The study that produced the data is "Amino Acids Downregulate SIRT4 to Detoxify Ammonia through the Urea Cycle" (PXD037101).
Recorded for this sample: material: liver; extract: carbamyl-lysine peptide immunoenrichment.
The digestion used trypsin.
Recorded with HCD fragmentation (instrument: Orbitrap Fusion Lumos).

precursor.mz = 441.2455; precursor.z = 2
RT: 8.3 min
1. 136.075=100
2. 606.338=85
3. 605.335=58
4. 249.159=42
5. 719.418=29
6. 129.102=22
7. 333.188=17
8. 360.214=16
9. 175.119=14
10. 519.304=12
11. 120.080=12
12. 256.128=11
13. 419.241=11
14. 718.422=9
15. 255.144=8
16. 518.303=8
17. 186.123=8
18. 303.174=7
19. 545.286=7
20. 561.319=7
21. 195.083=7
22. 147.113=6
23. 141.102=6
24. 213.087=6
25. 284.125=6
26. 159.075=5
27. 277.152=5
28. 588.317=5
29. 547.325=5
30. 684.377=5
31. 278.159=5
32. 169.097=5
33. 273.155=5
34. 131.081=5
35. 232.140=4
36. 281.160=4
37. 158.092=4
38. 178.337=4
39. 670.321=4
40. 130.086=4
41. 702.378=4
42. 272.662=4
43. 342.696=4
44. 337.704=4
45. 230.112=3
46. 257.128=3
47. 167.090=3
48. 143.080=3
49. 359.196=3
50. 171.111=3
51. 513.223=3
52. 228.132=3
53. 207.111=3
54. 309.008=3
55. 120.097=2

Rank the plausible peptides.
YLSK(cam)TGR (fairly confident, 90%)

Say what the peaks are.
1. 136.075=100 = immonium Y
2. 606.338=85 = n/a
3. 605.335=58 = y5
4. 249.159=42 = a2
5. 719.418=29 = n/a
6. 129.102=22 = n/a
7. 333.188=17 = y3
8. 360.214=16 = n/a
9. 175.119=14 = y1
10. 519.304=12 = n/a
11. 120.080=12 = n/a
12. 256.128=11 = n/a
13. 419.241=11 = n/a
14. 718.422=9 = y6
15. 255.144=8 = SK(cam)-H2O internal
16. 518.303=8 = y4
17. 186.123=8 = n/a
18. 303.174=7 = y5++
19. 545.286=7 = n/a
20. 561.319=7 = n/a
21. 195.083=7 = n/a
22. 147.113=6 = n/a
23. 141.102=6 = n/a
24. 213.087=6 = n/a
25. 284.125=6 = n/a
26. 159.075=5 = TG internal
27. 277.152=5 = b2
28. 588.317=5 = n/a
29. 547.325=5 = n/a
30. 684.377=5 = n/a
31. 278.159=5 = n/a
32. 169.097=5 = n/a
33. 273.155=5 = SK(cam) internal
34. 131.081=5 = TG-CO internal
35. 232.140=4 = y2
36. 281.160=4 = n/a
37. 158.092=4 = y1-NH3
38. 178.337=4 = n/a
39. 670.321=4 = n/a
40. 130.086=4 = n/a
41. 702.378=4 = n/a
42. 272.662=4 = n/a
43. 342.696=4 = n/a
44. 337.704=4 = n/a
45. 230.112=3 = n/a
46. 257.128=3 = n/a
47. 167.090=3 = n/a
48. 143.080=3 = n/a
49. 359.196=3 = n/a
50. 171.111=3 = n/a
51. 513.223=3 = n/a
52. 228.132=3 = n/a
53. 207.111=3 = n/a
54. 309.008=3 = n/a
55. 120.097=2 = n/a